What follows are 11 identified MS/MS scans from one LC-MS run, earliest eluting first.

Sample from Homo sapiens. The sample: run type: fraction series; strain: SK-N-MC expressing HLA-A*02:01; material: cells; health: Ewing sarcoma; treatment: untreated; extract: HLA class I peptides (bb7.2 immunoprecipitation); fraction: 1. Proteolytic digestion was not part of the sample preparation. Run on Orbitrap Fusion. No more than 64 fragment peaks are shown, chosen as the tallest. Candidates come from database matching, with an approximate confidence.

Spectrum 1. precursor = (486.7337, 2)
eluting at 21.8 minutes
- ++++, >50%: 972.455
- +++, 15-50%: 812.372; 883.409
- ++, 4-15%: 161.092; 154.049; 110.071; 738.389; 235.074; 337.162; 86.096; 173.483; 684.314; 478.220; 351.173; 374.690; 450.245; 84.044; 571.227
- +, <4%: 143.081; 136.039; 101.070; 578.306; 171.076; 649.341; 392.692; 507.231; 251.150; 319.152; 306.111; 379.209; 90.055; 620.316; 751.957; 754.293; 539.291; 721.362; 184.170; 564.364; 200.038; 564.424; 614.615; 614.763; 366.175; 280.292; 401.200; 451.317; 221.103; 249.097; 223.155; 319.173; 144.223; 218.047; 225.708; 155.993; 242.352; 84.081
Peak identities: [(90.055, "y1+ +A"), (161.092, "y2+ +A"), (539.291, "y5+ +HLQ"), (738.389, "y7+ +AQ"), (235.074, "b2+ +SM[+15.9949]"), (306.111, "b3+ +A"), (571.227, "b5+ +QH"), (684.314, "b6+ +L"), (812.372, "b7+ +Q"), (883.409, "b8+ +A"), (143.081, "y2-H2O+"), (721.362, "y7-NH3+"), (171.076, "b2-CH4SO+"), (507.231, "b5-CH4SO+"), (620.316, "b6-CH4SO+"), (478.220, "prec-NH3++"), (972.455, "prec+"), (337.162, "int(AQH)"), (379.209, "int(QHL)"), (450.245, "int(AQHL)"), (84.044, "imm Q-NH3"), (86.096, "imm L/I"), (101.070, "imm Q"), (110.071, "imm H")]
Match: SM[+15.9949]AQHLQAA
Probability correct: 0.99
PTMs: oxidation on M2
Elemental formula: C39H65N13O14S
Source protein: Nuclear pore complex protein Nup205 (NUP205, Q92621)
Residues: 1634-1642
Protein's organism: Homo sapiens
Neutral mass: 971.453 Da

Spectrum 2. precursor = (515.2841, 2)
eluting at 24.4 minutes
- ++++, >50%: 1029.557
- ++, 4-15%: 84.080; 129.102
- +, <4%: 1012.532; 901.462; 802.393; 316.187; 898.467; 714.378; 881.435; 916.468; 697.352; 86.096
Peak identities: [(316.187, "y3+ +PSI"), (802.393, "y7+"), (901.462, "y8+ +V"), (714.378, "b6+"), (898.467, "b8+ +PS"), (697.352, "b6-NH3+"), (881.435, "b8-NH3+"), (1029.557, "prec+"), (84.080, "imm K-NH3"), (86.096, "imm L/I")]
Match: KVDKDQPSI
Probability correct: 0.90
PTMs: none
Elemental formula: C44H76N12O16
Source protein: F-box only protein 34 (FBXO34, Q9NWN3)
Residues: 462-470
Protein's organism: Homo sapiens
Neutral mass: 1028.554 Da

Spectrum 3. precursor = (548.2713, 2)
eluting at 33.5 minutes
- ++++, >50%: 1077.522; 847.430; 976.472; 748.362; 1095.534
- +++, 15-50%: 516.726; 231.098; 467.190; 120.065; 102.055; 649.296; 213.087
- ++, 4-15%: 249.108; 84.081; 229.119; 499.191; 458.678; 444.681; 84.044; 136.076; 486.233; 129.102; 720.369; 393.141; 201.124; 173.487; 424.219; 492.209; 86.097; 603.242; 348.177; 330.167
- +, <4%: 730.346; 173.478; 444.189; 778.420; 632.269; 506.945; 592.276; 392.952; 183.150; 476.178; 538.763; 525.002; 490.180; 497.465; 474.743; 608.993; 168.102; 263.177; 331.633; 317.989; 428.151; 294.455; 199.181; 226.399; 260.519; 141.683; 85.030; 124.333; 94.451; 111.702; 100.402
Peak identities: [(120.065, "y1+ +T"), (249.108, "y2+ +E"), (348.177, "y3+ +V"), (486.233, "b4+"), (649.296, "b5+ +Y"), (748.362, "b6+ +V"), (847.430, "b7+ +V"), (424.219, "b7++"), (976.472, "b8+ +E"), (102.055, "y1-H2O+"), (231.098, "y2-H2O+"), (330.167, "y3-H2O+"), (632.269, "b5-NH3+"), (730.346, "b6-H2O+"), (720.369, "a6+"), (1095.534, "prec+"), (201.124, "int(VE-CO)"), (229.119, "int(VE)"), (393.141, "int(NDY)"), (492.209, "int(NDYV)"), (84.044, "imm E-H2O"), (84.081, "imm K-NH3"), (136.076, "imm Y")]
Match: KQNDYVVET
Probability correct: 0.99
PTMs: none
Elemental formula: C47H74N12O18
Source protein: Cytoplasmic dynein 2 heavy chain 1 (DYNC2H1, Q8NCM8)
Residues: 2158-2166
Protein's organism: Homo sapiens
Neutral mass: 1094.528 Da

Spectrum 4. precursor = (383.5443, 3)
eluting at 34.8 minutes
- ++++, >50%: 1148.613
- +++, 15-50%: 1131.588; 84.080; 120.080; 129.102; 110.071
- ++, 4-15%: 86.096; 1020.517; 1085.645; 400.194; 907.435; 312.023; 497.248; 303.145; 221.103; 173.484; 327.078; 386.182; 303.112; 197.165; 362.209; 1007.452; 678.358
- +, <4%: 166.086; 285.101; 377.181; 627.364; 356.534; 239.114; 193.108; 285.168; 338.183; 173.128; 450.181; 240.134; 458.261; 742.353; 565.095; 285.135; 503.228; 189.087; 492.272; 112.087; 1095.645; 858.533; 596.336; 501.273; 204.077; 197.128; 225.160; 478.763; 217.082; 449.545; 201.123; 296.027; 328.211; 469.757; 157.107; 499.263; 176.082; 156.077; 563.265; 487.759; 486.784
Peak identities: [(166.086, "y1+ +F"), (303.145, "y2+ +H"), (450.181, "y3+ +M[+15.9949]"), (563.265, "y4+ +I"), (907.435, "y7+ +SEK"), (1020.517, "y8+ +L"), (458.261, "b4+"), (492.272, "b8++"), (285.135, "y2-H2O+"), (386.182, "y3-CH4SO+"), (499.263, "y4-CH4SO+"), (627.364, "y5-CH4SO+"), (225.160, "b2-NH3+"), (285.168, "b5-NH3++"), (362.209, "prec-CH4SO+++"), (1148.613, "prec+"), (84.080, "imm K-NH3"), (86.096, "imm L/I"), (110.071, "imm H"), (120.080, "imm F")]
Match: KLSEKIM[+15.9949]HF
Probability correct: 0.99
PTMs: oxidation on M7
Elemental formula: C52H85N13O14S
Source protein: ATP-dependent RNA helicase DDX1 (DDX1, Q92499)
Residues: 417-425
Protein's organism: Homo sapiens
Neutral mass: 1147.611 Da

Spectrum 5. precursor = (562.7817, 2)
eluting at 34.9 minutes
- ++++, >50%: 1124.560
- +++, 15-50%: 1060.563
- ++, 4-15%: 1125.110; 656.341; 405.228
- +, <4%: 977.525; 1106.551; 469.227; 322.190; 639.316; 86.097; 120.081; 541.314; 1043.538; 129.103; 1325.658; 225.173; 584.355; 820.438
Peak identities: [(469.227, "y3+ +FRM[+15.9949]"), (541.314, "b5+"), (656.341, "b6+ +D"), (405.228, "y3-CH4SO+"), (639.316, "b6-NH3+"), (86.097, "imm L/I"), (120.081, "imm F")]
Match: RLAAEDFRM[+15.9949]
Probability correct: 0.90
PTMs: oxidation on M9
Elemental formula: C47H77N15O15S
Source protein: Keratin, type I cytoskeletal 12 (KRT12, Q99456)
Residues: 208-216
Protein's organism: Homo sapiens
Neutral mass: 1123.549 Da

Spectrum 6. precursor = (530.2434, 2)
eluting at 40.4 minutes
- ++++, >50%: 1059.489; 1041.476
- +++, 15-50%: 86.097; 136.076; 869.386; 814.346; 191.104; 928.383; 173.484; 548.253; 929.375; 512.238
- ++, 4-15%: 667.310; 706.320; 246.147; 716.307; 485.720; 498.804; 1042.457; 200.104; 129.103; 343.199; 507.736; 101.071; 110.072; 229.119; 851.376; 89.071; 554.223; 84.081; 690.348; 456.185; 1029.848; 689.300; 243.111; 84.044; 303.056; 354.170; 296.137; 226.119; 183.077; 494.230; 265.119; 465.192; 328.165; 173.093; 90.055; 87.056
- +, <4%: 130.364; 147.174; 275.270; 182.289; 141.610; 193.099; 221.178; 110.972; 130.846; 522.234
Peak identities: [(90.055, "y1+ +A"), (191.104, "y2+ +T"), (354.170, "y3+ +Y"), (512.238, "y5+ +SA"), (200.104, "b2+ +AQ"), (328.165, "b3+ +Q"), (548.253, "b5+ +GY"), (706.320, "b7+ +SA"), (869.386, "b8+ +Y"), (173.093, "y2-H2O+"), (494.230, "y5-H2O+"), (183.077, "b2-NH3+"), (689.300, "b7-NH3+"), (851.376, "b8-H2O+"), (1059.489, "prec+"), (84.044, "imm Q-NH3"), (101.071, "imm Q"), (136.076, "imm Y")]
Match: AQQGYSAYTA
Probability correct: 0.99
PTMs: none
Elemental formula: C46H66N12O17
Source protein: RNA-binding protein EWS (EWSR1, Q01844)
Residues: 14-23
Protein's organism: Homo sapiens
Neutral mass: 1058.472 Da

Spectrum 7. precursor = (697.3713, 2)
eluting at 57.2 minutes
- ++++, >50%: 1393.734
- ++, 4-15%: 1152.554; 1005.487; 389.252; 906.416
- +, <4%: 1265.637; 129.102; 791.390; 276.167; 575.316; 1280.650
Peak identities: [(575.316, "y5+"), (791.390, "y7+ +TD"), (906.416, "y8+ +D"), (1152.554, "y10+ +FV"), (1265.637, "y11+ +L"), (389.252, "b3+ +KLF"), (1005.487, "b9+"), (1393.734, "prec+")]
Match: KLFVDTDADTRL
Probability correct: 0.99
PTMs: none
Elemental formula: C61H100N16O21
Source protein: Uridine-cytidine kinase 2 (UCK2, Q9BZX2)
Residues: 152-163
Protein's organism: Homo sapiens
Neutral mass: 1392.728 Da

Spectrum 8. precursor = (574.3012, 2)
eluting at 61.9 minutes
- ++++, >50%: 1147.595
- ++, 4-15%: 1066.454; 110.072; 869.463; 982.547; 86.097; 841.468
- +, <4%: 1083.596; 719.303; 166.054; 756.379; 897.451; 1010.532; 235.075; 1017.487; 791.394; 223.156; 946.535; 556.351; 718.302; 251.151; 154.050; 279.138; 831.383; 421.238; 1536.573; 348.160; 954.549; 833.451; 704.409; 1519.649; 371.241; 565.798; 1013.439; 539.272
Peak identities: [(166.054, "y1+ +M[+15.9949]"), (279.138, "y2+ +L"), (897.451, "y7+"), (1010.532, "y8+ +L"), (251.151, "b2+ +HL"), (756.379, "b6+"), (869.463, "b7+ +I"), (982.547, "b8+ +L"), (833.451, "y7-CH4SO+"), (946.535, "y8-CH4SO+"), (223.156, "a2+"), (841.468, "a7+"), (954.549, "a8+"), (1147.595, "prec+"), (86.097, "imm L/I"), (110.072, "imm H")]
Match: HLDRFSILM[+15.9949]
Probability correct: 0.99
PTMs: oxidation on M9
Elemental formula: C51H82N14O14S
Source protein: Putative uncharacterized protein LINC02693 (LINC02693, A8MQB3)
Residues: 86-94
Protein's organism: Homo sapiens
Neutral mass: 1146.588 Da

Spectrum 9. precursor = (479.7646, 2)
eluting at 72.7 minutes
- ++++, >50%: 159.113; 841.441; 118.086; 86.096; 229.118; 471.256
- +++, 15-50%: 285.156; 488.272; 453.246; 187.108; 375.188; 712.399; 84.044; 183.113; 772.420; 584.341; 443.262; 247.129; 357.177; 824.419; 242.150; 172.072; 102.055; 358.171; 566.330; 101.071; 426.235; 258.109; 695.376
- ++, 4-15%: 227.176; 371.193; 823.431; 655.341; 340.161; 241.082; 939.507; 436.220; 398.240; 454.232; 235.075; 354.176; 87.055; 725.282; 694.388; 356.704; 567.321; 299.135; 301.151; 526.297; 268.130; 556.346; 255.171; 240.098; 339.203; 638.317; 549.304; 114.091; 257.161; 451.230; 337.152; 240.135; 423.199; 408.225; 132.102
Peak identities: [(118.086, "y1+ +V"), (247.129, "y2+ +E"), (375.188, "y3+ +Q"), (488.272, "y4+ +I"), (772.420, "y7+ +NGL"), (187.108, "b2+ +SV"), (301.151, "b3+ +N"), (358.171, "b4+ +G"), (471.256, "b5+ +L"), (584.341, "b6+ +I"), (712.399, "b7+ +Q"), (841.441, "b8+ +E"), (229.118, "y2-H2O+"), (357.177, "y3-H2O+"), (340.161, "b4-H2O+"), (453.246, "b5-H2O+"), (454.232, "b5-NH3+"), (566.330, "b6-H2O+"), (694.388, "b7-H2O+"), (695.376, "b7-NH3+"), (823.431, "b8-H2O+"), (824.419, "b8-NH3+"), (159.113, "a2+"), (443.262, "a5+"), (556.346, "a6+"), (172.072, "int(NG)"), (227.176, "int(LI)"), (240.098, "int(QE-H2O)"), (242.150, "int(IQ)"), (258.109, "int(QE)"), (285.156, "int(NGL)"), (371.193, "int(IQE)"), (398.240, "int(NGLI)"), (84.044, "imm E-H2O"), (86.096, "imm L/I"), (87.055, "imm N"), (101.071, "imm Q"), (102.055, "imm E")]
Match: SVNGLIQEV
Probability correct: 0.99
PTMs: none
Elemental formula: C41H71N11O15
Source protein: Centromere protein F (CENPF, P49454)
Residues: 2502-2510
Protein's organism: Homo sapiens
Neutral mass: 957.515 Da

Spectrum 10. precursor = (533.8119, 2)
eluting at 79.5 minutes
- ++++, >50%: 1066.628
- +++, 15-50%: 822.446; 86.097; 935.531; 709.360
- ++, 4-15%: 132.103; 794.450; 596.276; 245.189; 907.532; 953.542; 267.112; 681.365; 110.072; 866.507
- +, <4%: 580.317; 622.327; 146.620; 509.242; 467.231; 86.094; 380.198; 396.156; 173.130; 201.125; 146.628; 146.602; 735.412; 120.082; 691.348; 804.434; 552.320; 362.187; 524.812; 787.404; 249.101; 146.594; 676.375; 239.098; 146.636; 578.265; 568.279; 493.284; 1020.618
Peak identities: [(132.103, "y1+ +L"), (245.189, "y2+ +L"), (866.507, "y7+"), (953.542, "y8+ +S"), (201.125, "b2+ +IS"), (580.317, "b5+ +LEH"), (709.360, "b6+ +E"), (822.446, "b7+ +I"), (935.531, "b8+ +L"), (735.412, "y6-H2O+"), (691.348, "b6-H2O+"), (804.434, "b7-H2O+"), (173.130, "a2+"), (552.320, "a5+"), (681.365, "a6+"), (794.450, "a7+"), (907.532, "a8+"), (524.812, "prec-H2O++"), (1066.628, "prec+"), (249.101, "int(EH-H2O)"), (267.112, "int(EH)"), (362.187, "int(LEH-H2O)"), (380.198, "int(LEH)"), (396.156, "int(EHE)"), (467.231, "int(SLEH)"), (493.284, "int(HEIL)"), (509.242, "int(LEHE)"), (86.097, "imm L/I"), (110.072, "imm H")]
Match: ISLEHEILL
Probability correct: 0.99
PTMs: none
Elemental formula: C49H83N11O15
Source protein: DNA-directed RNA polymerase II subunit RPB7 (POLR2G, P62487)
Residues: 5-13
Protein's organism: Homo sapiens
Neutral mass: 1065.609 Da

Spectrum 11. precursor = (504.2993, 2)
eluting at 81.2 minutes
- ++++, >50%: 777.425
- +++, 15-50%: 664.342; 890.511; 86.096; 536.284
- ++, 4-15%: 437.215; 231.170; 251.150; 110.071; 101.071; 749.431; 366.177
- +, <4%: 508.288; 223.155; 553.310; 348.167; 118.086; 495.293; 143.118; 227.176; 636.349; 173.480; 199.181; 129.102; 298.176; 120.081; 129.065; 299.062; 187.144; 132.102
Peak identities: [(118.086, "y1+ +V"), (231.170, "y2+ +L"), (251.150, "b2+ +HL"), (366.177, "b3+ +D"), (437.215, "b4+ +A"), (536.284, "b5+ +V"), (664.342, "b6+ +Q"), (777.425, "b7+ +L"), (890.511, "b8+ +L"), (348.167, "b3-H2O+"), (223.155, "a2+"), (508.288, "a5+"), (636.349, "a6+"), (749.431, "a7+"), (495.293, "prec-H2O++"), (199.181, "int(LL-CO)"), (227.176, "int(LL)"), (86.096, "imm L/I"), (101.071, "imm Q"), (110.071, "imm H")]
Match: HLDAVQLLV
Probability correct: 0.99
PTMs: none
Elemental formula: C46H78N12O13
Source protein: Ankyrin repeat domain-containing protein 63 (ANKRD63, C9JTQ0)
Residues: 96-104
Protein's organism: Homo sapiens
Neutral mass: 1006.584 Da